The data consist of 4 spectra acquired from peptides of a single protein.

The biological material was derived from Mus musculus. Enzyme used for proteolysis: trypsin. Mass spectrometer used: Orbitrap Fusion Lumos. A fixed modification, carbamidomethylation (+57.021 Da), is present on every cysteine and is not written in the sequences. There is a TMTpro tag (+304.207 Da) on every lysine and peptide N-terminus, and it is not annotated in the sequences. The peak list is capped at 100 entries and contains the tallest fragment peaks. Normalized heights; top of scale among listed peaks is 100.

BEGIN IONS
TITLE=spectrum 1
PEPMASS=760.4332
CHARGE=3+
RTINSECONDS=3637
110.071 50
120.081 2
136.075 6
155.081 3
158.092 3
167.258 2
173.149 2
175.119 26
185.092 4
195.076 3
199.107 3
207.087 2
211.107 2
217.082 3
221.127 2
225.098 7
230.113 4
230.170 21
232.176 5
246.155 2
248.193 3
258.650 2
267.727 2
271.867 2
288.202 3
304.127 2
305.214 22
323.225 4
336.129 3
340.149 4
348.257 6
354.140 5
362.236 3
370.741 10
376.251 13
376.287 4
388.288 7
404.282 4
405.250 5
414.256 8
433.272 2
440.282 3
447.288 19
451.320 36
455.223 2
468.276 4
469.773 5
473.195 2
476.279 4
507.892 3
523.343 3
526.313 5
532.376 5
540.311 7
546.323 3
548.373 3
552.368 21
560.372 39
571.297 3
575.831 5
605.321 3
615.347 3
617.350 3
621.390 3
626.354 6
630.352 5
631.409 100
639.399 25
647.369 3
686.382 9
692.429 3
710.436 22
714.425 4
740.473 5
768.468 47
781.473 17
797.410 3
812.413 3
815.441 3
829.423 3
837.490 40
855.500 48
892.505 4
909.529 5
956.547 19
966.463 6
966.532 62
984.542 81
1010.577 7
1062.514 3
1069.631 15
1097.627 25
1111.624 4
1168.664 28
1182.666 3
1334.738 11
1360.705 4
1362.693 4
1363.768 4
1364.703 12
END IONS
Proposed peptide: AALAHSEIATTQAASTK (prob. 99%)
Ions assigned:
- 110.071: imm H
- 207.087: int HS-H2O
- 217.082: int SE
- 225.098: int HS
- 230.113: int TQ
- 305.214: tag ion
- 336.129: int HSE-H2O
- 348.257: a1+
- 354.140: int HSE
- 376.251: b1+
- 447.288: b2+
- 451.320: y1+
- 532.376: a3+
- 540.311: b8-H2O++
- 552.368: y2+
- 560.372: b3+
- 575.831: b9-H2O++
- 621.390: y3-H2O+
- 626.354: b10-H2O++
- 631.409: b4+
- 639.399: y3+
- 692.429: y4-H2O+
- 710.436: y4+
- 740.473: a5+
- 768.468: b5+
- 781.473: y5+
- 837.490: b6-H2O+
- 855.500: b6+
- 892.505: y6-NH3+
- 909.529: y6+
- 956.547: a7+
- 966.532: b7-H2O+
- 984.542: b7+
- 1010.577: y7+
- 1069.631: a8+
- 1097.627: b8+
- 1111.624: y8+
- 1168.664: b9+
- 1182.666: y9+

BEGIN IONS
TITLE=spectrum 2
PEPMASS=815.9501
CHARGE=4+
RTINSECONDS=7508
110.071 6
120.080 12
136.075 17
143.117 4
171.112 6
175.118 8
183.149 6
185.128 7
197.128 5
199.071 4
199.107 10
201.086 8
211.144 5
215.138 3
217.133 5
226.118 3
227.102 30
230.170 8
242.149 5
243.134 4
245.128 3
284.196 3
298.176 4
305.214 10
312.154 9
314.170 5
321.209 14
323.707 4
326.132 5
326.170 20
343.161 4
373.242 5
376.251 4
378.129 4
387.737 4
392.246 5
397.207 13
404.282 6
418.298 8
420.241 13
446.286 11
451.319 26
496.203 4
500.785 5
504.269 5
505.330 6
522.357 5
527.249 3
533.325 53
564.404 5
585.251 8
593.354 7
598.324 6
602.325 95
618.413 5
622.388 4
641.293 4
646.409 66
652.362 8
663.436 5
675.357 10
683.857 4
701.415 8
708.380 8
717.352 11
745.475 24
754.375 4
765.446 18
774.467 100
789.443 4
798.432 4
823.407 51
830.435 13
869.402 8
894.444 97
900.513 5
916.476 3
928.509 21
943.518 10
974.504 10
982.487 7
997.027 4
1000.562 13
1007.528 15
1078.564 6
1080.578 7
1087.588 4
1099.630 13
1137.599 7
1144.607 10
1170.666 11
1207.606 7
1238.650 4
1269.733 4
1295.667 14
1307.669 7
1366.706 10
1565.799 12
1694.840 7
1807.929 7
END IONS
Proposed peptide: DLLQPEVAVALLEAQAGTGHIIDPATSAR (prob. 99%)
Ions assigned:
- 110.071: imm H
- 143.117: int VA-CO
- 171.112: int VA
- 175.118: y1+
- 185.128: int AL
- 199.107: int PE-CO
- 201.086: int EA
- 215.138: int LE-CO
- 226.118: int QP
- 227.102: int PE
- 242.149: int LQ
- 243.134: int LE
- 284.196: int VAL
- 305.214: tag ion
- 314.170: int LEA
- 326.170: int PEV
- 392.246: a1+
- 397.207: int PEVA
- 420.241: b1+
- 505.330: a2+
- 533.325: b2+
- 602.325: y6+
- 618.413: a3+
- 646.409: b3+
- 683.857: y14++
- 717.352: y7+
- 774.467: b4+
- 830.435: y8+
- 943.518: y9+
- 1000.562: b6+
- 1080.578: y10+
- 1099.630: b7+
- 1137.599: y11+
- 1170.666: b8+
- 1238.650: y12+
- 1269.733: b9+
- 1295.667: y13+
- 1366.706: y14+
- 1565.799: y16+
- 1694.840: y17+
- 1807.929: y18+

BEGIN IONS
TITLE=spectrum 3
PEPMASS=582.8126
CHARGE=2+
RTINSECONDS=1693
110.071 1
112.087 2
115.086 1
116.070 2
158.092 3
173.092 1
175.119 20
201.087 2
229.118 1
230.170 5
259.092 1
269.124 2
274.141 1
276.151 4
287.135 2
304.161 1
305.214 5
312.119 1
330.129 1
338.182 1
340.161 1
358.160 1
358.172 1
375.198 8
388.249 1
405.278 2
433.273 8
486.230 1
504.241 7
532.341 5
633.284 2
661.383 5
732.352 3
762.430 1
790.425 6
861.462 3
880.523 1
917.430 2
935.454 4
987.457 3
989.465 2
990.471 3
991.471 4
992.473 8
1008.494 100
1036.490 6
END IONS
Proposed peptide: QVEEAER (prob. 99%)
Ions assigned:
- 112.087: imm R-NH3
- 158.092: y1-NH3+
- 175.119: y1+
- 287.135: y2-NH3+
- 304.161: y2+
- 305.214: tag ion
- 312.119: int EEA-H2O
- 330.129: int EEA
- 358.160: int VEE
- 358.172: y3-NH3+
- 375.198: y3+
- 405.278: a1+
- 433.273: b1+
- 486.230: y4-H2O+
- 504.241: y4+
- 532.341: b2+
- 633.284: y5+
- 661.383: b3+
- 732.352: y6+
- 762.430: a4+
- 790.425: b4+
- 861.462: b5+

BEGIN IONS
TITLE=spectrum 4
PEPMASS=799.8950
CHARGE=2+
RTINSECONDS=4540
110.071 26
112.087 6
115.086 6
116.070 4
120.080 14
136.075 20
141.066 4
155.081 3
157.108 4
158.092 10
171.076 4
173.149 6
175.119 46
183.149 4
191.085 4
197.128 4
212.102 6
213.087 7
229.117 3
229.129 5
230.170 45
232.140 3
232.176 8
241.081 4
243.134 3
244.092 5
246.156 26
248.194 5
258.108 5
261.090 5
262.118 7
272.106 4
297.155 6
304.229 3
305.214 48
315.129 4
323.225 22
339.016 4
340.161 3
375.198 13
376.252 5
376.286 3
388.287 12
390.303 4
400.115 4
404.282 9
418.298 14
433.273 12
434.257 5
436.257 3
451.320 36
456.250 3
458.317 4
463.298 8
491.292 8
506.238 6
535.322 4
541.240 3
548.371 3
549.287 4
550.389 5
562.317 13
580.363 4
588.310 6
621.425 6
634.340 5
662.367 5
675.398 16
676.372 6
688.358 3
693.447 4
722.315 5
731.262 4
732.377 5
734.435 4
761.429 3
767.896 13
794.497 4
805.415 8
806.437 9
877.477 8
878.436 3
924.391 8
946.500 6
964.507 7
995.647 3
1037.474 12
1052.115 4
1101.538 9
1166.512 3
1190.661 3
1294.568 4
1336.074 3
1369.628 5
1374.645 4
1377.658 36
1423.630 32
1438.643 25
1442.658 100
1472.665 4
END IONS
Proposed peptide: QELMASMEEAR (prob. 99%)
Ions assigned:
- 112.087: imm R-NH3
- 157.108: y1-H2O+
- 158.092: y1-NH3+
- 175.119: y1+
- 229.129: y2-NH3+
- 246.156: y2+
- 305.214: tag ion
- 375.198: y3+
- 433.273: b1+
- 562.317: b2+
- 675.398: b3+
- 722.315: y6+
- 806.437: b4+
- 877.477: b5+
- 924.391: y8+
- 946.500: b6-H2O+
- 964.507: b6+
- 1037.474: y9+
- 1166.512: y10+

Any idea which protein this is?
Plectin (Plec, Q9QXS1).